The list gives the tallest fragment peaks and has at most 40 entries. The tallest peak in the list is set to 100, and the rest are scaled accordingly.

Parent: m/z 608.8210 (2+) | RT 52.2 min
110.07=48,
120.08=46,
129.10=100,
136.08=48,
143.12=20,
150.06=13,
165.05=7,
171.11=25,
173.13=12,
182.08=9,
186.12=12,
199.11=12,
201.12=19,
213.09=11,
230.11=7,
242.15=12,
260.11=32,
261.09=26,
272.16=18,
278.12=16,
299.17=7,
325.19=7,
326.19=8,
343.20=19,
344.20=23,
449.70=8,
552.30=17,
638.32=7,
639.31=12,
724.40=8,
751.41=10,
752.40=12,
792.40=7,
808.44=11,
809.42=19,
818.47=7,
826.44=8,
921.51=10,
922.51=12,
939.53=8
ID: QEGKNVIGLQM
Confidence in the match: fairly high, 90%
Other candidates: nothing close
Precursor error: -0.6 ppm; Intensity explained: 29%; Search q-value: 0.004; Precursor neutral mass: 1215.627 Da; Stretches of unproven order: Q1-G8
Peaks accounted for: y(1) at 150.06, a(2) at 230.11, y(2)-H2O at 260.11, y(2)-NH3 at 261.09, y(2) at 278.12, int(GLQ) at 299.17, b(6)-H2O at 638.32, b(6)-NH3 at 639.31, b(7)-H2O at 751.41, b(7)-NH3 at 752.40, b(8)-H2O at 808.44, b(8)-NH3 at 809.42, b(8) at 826.44, b(9)-H2O at 921.51, b(9)-NH3 at 922.51, b(9) at 939.53

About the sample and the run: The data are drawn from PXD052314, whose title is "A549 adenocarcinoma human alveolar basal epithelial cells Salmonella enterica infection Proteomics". Organisms in this study: Escherichia coli and Homo sapiens. Sample conditions: strain: A549; material: cells. No enzymatic digestion preceded the measurement of these peptides. Data were collected with HCD fragmentation on Orbitrap Exploris 480.